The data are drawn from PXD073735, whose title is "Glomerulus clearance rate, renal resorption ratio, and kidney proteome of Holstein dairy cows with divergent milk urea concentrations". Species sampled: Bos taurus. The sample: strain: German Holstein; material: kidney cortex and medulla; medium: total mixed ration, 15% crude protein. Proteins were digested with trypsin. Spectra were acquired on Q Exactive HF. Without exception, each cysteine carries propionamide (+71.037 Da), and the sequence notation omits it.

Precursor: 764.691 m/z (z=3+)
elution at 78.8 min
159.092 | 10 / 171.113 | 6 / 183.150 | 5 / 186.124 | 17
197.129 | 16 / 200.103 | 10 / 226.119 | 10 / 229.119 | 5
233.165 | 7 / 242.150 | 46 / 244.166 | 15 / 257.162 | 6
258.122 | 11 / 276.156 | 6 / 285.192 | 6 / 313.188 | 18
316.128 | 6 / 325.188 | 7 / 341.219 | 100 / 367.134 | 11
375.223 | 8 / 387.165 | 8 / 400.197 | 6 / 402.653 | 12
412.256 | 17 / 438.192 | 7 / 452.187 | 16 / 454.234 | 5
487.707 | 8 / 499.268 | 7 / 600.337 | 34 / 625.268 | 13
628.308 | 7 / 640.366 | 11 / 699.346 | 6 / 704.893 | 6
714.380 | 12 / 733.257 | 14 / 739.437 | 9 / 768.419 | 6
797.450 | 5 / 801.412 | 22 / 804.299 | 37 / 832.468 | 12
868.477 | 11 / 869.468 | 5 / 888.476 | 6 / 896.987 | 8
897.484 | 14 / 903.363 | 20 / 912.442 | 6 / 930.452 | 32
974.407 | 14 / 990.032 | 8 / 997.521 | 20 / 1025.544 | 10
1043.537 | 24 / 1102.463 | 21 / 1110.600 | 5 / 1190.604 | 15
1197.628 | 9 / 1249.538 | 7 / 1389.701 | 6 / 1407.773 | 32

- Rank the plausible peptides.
  HFEN[Deamidated]GM[Oxidation]AVAQFLESNPQVEK
How sure: 85%
Alternatives: H[Oxidation]FEN[Deamidated]GMAVAQFLESNPQVEK (5%)
The doubt is over which residue is modified.

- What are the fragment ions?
  int AVA = 242.150, b7 = 804.299, y5 = 600.337, y8 = 930.452, y9 = 1043.537, y7 = 801.412, b10 = 1102.463, b8 = 903.363, b8^2 = 452.187, y10 = 1190.604, b6 = 733.257, b9 = 974.407, b11^2 = 625.268, b7^2 = 402.653, y6 = 714.380, b6^2 = 367.134, b9^2 = 487.707, y3 = 375.223, b11 = 1249.538, int PQV = 325.188, y8-18 = 912.442, y12 = 1389.701, y2 = 276.156

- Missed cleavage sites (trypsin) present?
  It has none.

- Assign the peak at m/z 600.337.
  The peak at m/z 600.337 comes from y5, that is, the last 5 residues (PQVEK), charge 1+.